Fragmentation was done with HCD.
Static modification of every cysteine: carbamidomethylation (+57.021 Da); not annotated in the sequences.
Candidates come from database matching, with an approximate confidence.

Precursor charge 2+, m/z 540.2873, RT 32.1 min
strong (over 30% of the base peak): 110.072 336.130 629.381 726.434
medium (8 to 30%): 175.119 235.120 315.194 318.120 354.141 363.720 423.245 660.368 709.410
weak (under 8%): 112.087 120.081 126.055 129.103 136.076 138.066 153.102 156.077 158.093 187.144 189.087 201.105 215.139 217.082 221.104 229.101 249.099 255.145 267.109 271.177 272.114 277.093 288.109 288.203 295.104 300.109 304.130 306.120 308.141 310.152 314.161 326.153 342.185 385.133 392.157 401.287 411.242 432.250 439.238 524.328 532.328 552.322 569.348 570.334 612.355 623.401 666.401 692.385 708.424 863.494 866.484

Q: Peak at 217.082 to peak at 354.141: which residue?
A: Delta = 137.059; match: histidine (H) (residue mass 137.059).

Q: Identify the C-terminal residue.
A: R, that is, arginine.

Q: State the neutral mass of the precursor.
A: Taking the proton mass 1.00728 off the m/z and then multiplying by 2 gives 1078.560 Da.

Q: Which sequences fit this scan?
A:
#1 SEHPPMILR	high, 99%

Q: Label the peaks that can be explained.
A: 110.072 imm. H | 112.087 imm. R-NH3 | 158.093 y1-NH3 | 175.119 y1 | 189.087 a2 | 201.105 int. PM-CO | 217.082 b2 | 229.101 int. PM | 235.120 int. HP | 249.099 int. EH-H2O | 267.109 int. EH | 271.177 y2-NH3 | 288.203 y2 | 315.194 y5²⁺ | 326.153 int. PPM | 336.130 b3-H2O | 342.185 int. PMI | 354.141 b3 | 363.720 y6²⁺ | 401.287 y3 | 432.250 y7²⁺ | 439.238 int. PPMI | 532.328 y4 | 552.322 int. PPMIL | 612.355 y5-NH3 | 629.381 y5 | 709.410 y6-NH3 | 726.434 y6 | 863.494 y7